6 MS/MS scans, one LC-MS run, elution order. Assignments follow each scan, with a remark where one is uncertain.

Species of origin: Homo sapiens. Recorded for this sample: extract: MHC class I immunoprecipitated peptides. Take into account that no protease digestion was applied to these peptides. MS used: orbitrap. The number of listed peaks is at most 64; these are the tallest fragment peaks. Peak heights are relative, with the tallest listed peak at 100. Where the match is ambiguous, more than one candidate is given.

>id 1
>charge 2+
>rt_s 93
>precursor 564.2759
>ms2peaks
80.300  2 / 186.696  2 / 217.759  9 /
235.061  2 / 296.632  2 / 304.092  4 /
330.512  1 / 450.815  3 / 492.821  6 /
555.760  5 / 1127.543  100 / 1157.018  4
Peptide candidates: unassigned

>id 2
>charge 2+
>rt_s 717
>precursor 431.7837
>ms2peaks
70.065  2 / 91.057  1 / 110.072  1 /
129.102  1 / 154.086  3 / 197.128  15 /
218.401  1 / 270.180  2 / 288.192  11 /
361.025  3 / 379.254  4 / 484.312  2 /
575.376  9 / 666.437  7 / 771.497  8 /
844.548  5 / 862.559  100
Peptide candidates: unknown

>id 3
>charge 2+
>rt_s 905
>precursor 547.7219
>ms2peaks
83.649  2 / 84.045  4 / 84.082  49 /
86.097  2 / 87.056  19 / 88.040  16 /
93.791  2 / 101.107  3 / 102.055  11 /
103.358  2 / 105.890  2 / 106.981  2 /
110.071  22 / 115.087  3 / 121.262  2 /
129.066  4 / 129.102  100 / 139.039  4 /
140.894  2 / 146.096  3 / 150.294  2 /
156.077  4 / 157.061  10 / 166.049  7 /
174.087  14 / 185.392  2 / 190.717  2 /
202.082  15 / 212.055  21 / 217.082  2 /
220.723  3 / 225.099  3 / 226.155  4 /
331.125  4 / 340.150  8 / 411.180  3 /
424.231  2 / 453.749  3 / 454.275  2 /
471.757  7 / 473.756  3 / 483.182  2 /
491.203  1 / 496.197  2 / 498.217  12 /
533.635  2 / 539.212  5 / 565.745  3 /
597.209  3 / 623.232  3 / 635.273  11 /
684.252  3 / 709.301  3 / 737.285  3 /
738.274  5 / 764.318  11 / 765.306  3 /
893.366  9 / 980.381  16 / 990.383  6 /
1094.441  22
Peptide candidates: none found

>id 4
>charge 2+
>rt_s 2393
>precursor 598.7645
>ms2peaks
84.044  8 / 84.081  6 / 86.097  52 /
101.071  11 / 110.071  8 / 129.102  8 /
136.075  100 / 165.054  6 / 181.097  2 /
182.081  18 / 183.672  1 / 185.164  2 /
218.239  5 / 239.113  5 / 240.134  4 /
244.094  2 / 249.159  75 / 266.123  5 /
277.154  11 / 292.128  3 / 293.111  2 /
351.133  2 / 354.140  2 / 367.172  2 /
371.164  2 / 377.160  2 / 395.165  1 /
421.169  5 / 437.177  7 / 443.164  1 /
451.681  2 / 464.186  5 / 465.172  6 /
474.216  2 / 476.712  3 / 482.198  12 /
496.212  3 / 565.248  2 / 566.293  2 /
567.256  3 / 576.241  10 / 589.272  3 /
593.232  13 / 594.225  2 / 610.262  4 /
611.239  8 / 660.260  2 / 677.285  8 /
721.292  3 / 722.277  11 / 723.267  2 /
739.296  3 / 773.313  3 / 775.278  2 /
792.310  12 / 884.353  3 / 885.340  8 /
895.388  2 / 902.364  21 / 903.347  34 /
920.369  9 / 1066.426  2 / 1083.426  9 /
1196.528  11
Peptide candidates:
1) LYQDTHQEY - firm, 99%
Assigned peaks: 182.081 [y1 +Y]; 576.241 [y4 +HQE]; 677.285 [y5 +T]; 792.310 [y6 +D]; 920.369 [y7 +Q]; 1083.426 [y8 +Y]; 277.154 [b2 +LY]; 293.111 [y2-H2O]; 421.169 [y3-H2O]; 660.260 [y5-NH3]; 775.278 [y6-NH3]; 902.364 [y7-H2O]; 903.347 [y7-NH3]; 451.681 [y7-H2O++]; 1066.426 [y8-NH3]; 371.164 [b6-NH3++]; 249.159 [a2]; 239.113 [int TH]; 244.094 [int QD]; 266.123 [int HQ]; 292.128 [int YQ]; 354.140 [int DTH]; 367.172 [int THQ]; 395.165 [int HQE]; 482.198 [int QDTH]; 496.212 [int THQE]; 84.044 [imm(E-H2O)]; 86.097 [imm(L/I)]; 101.071 [imm(Q)]; 110.071 [imm(H)]; 136.075 [imm(Y)]

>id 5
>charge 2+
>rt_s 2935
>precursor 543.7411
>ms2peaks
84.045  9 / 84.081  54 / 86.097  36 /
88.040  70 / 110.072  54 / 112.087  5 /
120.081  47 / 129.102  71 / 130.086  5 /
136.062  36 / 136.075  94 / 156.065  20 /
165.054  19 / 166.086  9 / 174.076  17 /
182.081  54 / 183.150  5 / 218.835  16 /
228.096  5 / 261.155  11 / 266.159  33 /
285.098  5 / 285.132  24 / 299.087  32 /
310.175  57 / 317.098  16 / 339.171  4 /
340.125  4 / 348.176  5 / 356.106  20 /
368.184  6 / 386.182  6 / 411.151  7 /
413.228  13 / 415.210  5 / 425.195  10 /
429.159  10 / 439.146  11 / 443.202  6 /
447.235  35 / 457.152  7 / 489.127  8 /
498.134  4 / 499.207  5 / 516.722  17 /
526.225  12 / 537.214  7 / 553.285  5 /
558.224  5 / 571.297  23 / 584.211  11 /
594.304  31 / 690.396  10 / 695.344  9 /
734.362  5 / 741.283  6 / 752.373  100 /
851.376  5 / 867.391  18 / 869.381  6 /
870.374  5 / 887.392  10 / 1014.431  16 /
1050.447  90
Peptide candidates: none found

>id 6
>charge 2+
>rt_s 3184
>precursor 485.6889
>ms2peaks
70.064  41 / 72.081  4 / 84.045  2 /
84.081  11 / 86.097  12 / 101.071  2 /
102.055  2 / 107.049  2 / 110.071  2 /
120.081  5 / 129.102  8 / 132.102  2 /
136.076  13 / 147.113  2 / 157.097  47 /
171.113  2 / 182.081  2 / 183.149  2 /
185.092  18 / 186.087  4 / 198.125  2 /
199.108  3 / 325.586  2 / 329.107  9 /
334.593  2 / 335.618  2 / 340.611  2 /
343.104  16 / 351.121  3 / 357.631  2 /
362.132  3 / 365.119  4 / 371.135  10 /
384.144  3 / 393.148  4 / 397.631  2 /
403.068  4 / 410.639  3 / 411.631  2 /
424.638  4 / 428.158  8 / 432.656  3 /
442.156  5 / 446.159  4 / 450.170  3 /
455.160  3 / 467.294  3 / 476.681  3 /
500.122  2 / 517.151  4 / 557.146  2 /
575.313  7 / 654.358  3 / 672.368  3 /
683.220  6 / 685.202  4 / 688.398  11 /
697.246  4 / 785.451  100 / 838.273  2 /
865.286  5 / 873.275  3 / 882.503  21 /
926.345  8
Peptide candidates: unassigned